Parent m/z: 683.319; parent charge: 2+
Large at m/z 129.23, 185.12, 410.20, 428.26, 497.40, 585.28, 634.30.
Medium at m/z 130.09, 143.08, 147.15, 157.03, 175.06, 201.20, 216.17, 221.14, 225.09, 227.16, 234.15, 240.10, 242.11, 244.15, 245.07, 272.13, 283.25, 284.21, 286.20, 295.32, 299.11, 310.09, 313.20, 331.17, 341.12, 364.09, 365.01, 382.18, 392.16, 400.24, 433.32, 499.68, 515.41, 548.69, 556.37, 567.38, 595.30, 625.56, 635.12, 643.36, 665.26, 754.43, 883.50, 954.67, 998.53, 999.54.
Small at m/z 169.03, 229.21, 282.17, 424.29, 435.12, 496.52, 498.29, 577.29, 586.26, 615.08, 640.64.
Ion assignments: 129.23 y_1-H2O; 147.15 y_1; 242.11 a_2 or y_2-H2O; 331.17 y_3; 548.69 y_9++; 625.56 y_6-H3PO4; 634.30 precursor-H3PO4++; 643.36 b_5; 754.43 y_7-H3PO4; 883.50 y_8-H3PO4; 998.53 y_9-H3PO4; 999.54 y_9-H3PO4 iso1
Matches:
#1 VK(+42.01)DEEPS(+79.97)QALK (near certain, 98%)
Molecular formula: C55H93N14O24P
Calculated monoisotopic mass: 1364.6225 Da
Share of listed intensity explained: 24%
Observed mass: 1364.623 Da
Residues whose order the peaks leave open: V1-K2, D3-E5, P6-Q8, A9-L10

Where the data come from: The sample under study is from Mus musculus. MS used: Orbitrap Fusion Lumos. Expect fragment mass errors of up to 0.5 m/z.